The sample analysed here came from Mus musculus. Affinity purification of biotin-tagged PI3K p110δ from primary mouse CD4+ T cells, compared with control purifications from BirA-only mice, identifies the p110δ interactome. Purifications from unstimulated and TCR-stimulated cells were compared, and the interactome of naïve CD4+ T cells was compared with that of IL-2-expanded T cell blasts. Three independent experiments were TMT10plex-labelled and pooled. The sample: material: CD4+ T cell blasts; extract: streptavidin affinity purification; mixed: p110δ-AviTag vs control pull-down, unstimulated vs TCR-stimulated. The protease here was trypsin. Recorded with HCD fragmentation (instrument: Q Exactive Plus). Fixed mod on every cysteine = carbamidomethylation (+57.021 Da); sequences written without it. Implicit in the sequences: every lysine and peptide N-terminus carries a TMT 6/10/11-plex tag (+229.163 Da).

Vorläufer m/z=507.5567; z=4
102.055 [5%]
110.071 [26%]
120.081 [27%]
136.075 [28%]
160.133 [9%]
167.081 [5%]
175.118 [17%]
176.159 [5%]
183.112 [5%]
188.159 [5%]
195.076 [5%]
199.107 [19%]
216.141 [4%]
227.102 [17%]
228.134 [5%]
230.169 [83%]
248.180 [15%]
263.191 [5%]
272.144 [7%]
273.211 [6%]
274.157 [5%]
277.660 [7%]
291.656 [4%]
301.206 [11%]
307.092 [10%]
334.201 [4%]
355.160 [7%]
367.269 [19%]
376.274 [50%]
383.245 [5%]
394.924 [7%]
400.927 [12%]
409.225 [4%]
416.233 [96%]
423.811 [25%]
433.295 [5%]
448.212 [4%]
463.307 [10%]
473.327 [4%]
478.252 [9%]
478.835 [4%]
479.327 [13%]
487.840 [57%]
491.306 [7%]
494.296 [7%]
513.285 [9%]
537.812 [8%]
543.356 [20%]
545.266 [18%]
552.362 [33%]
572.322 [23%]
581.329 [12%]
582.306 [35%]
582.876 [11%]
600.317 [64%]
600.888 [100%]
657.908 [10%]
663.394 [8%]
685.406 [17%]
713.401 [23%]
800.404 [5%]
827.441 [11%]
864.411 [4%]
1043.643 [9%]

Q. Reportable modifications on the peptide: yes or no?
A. No, there is none to report.

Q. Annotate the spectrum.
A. 102.055 = immonium E | 199.107 = int(PE-CO) | 227.102 = int(PE) | 228.134 = int(LN) | 230.169 = cleaved tag | 273.211 = a1 | 301.206 = b1 | 355.160 = int(PEQ) | 367.269 = y2^2 | 376.274 = y1 | 400.927 = y6^3 | 416.233 = b2 | 423.811 = y3^2 | 479.327 = y4-NH3^2 | 487.840 = y4^2 | 513.285 = b3 | 543.356 = y5-H2O^2 | 552.362 = y5^2 | 572.322 = a4 | 582.306 = b4-H2O | 600.317 = b4 | 600.888 = y6^2 | 657.908 = y7^2 | 685.406 = a5 | 713.401 = b5 | 827.441 = b6

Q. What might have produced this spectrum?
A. ADPSLNPEQLKK
Reliability: 99%